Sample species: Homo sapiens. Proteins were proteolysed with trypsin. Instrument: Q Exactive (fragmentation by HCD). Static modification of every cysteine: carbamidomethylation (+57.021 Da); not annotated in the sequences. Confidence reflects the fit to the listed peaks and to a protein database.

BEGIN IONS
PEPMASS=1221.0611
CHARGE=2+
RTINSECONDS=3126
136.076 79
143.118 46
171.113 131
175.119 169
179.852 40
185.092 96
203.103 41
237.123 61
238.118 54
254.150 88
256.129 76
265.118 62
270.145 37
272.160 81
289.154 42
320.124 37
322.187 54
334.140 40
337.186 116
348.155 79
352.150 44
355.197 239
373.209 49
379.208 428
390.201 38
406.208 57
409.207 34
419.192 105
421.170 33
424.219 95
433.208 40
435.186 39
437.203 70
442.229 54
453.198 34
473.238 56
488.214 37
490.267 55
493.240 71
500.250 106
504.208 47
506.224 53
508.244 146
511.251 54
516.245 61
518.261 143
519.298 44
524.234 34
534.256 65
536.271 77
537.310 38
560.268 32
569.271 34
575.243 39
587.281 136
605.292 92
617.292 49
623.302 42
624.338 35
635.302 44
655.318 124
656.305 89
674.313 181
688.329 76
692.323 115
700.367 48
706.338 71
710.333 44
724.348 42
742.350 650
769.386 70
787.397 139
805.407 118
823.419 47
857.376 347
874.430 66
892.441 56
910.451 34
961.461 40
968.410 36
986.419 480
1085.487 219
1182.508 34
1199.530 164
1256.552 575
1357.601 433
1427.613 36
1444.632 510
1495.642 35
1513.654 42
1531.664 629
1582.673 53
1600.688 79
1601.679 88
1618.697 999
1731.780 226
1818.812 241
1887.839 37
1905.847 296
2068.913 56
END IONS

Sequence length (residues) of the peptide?
Length: 23 residues.

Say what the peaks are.
175.119	y1
322.187	y2
379.208	y3
655.318	y5
742.350	y6
857.376	y7
986.419	y8
1085.487	y9
1199.530	y10
1256.552	y11
1357.601	y12
1444.632	y13
1531.664	y14
1618.697	y15
1731.780	y16
1818.812	y17
1905.847	y18
2068.913	y19
171.113	b2
272.160	b3
373.209	b4
536.271	b5
623.302	b6
710.333	b7
823.419	b8
910.451	b9
968.410	y8-18
1182.508	y10-17
1427.613	y13-17
1513.654	y14-18
1600.688	y15-18
1601.679	y15-17
1887.839	y18-18
254.150	b3-18
355.197	b4-18
518.261	b5-18
605.292	b6-18
692.323	b7-18
805.407	b8-18
892.441	b9-18
143.118	a2
185.092	TT-18 internal
203.103	TT internal
237.123	TY-28 internal
265.118	TY internal
334.140	FEG internal
352.150	TYS internal
421.170	SFEG internal
437.203	ATTY internal
453.198	TTYS internal
136.076	imm. Y

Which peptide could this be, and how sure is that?
VATTYSSLSSSTGNVEDSFEGFR (high)

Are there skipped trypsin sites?
Missed sites: 0.

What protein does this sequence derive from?
Isoform 6 of PDZ and LIM domain protein 5 (PDLIM5, Q96HC4-6), residues 238 to 260.

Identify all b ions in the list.
b2, b3, b4, b5, b6, b7, b8 and b9.